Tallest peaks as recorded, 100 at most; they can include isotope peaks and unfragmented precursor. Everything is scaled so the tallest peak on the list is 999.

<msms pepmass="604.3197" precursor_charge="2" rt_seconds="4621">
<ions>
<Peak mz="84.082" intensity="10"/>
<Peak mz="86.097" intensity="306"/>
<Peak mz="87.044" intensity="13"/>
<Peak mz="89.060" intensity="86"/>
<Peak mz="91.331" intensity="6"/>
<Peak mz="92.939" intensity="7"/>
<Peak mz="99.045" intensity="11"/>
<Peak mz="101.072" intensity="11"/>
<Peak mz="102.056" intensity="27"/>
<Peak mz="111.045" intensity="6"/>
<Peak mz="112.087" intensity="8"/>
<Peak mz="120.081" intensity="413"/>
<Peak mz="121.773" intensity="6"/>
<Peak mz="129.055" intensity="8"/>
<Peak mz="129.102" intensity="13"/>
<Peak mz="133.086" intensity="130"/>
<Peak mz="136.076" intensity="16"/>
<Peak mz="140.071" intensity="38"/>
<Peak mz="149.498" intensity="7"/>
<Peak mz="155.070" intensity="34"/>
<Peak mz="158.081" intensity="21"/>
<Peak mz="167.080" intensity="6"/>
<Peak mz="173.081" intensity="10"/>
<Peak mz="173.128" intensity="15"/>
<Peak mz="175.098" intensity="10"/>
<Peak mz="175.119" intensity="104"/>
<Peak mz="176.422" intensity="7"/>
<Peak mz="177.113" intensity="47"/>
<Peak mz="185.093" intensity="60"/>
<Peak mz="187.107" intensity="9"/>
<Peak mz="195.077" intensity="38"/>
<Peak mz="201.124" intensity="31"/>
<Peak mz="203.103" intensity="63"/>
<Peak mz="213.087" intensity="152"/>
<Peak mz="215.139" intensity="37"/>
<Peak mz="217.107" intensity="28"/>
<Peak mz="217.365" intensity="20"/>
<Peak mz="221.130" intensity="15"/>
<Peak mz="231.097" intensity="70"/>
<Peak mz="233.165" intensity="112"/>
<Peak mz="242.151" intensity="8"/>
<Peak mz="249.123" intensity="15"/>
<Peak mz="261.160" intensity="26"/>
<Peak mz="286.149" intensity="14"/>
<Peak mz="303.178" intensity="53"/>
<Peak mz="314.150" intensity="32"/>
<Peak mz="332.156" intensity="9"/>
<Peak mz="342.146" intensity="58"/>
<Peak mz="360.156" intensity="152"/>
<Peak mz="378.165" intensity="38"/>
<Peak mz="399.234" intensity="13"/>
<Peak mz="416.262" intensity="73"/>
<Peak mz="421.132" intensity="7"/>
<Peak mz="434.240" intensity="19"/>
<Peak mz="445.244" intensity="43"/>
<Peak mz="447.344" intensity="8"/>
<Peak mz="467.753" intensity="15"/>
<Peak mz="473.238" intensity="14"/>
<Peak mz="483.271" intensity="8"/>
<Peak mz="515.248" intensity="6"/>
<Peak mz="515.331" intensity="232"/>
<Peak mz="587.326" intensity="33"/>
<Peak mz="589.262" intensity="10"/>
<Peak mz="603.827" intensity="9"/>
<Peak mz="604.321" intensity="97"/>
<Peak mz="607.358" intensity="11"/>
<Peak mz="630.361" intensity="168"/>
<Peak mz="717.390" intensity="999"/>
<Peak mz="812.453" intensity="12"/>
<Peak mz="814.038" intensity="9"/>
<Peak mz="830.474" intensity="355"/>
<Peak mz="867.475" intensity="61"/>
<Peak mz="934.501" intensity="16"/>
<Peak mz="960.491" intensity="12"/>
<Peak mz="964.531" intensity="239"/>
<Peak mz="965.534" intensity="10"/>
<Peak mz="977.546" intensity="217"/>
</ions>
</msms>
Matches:
* ETFISDVLQR - firm
PTMs: none
Theoretical neutral mass: 1206.6245 Da
Matched intensity: 74%
Backbone bonds with an ion: 8 of 9
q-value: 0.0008
Taxon: Homo sapiens
Peak identities: imm. L/I at 86.097, imm. Q at 101.072, a1 at 102.056, imm. R-NH3 at 112.087, imm. F at 120.081, int IS-CO at 173.128, y1 at 175.119, int IS at 201.124, a2 at 203.103, b2-H2O at 213.087, int TF-CO at 221.130, b2 at 231.097, int FI-CO at 233.165, int LQ at 242.151, int TF at 249.123, int FI at 261.160, y2-NH3 at 286.149, y2 at 303.178, b3-H2O at 360.156, b3 at 378.165, y3-NH3 at 399.234, y3 at 416.262, b4-H2O at 473.238, y4 at 515.331, precursor^2+ at 604.321, y5 at 630.361, y6 at 717.390, y7 at 830.474, y8 at 977.546

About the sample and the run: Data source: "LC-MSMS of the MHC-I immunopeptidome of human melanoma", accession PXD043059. The biological material was derived from Homo sapiens. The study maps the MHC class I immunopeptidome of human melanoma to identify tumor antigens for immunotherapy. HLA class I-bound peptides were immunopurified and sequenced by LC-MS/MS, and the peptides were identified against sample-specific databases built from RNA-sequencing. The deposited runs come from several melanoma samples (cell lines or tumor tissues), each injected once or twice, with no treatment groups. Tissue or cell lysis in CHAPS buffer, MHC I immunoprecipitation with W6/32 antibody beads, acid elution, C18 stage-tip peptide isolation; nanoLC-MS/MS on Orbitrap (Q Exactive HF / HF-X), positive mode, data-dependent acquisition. Sample conditions: extract: MHC class I immunoprecipitated peptides. The peptides were measured without protease digestion.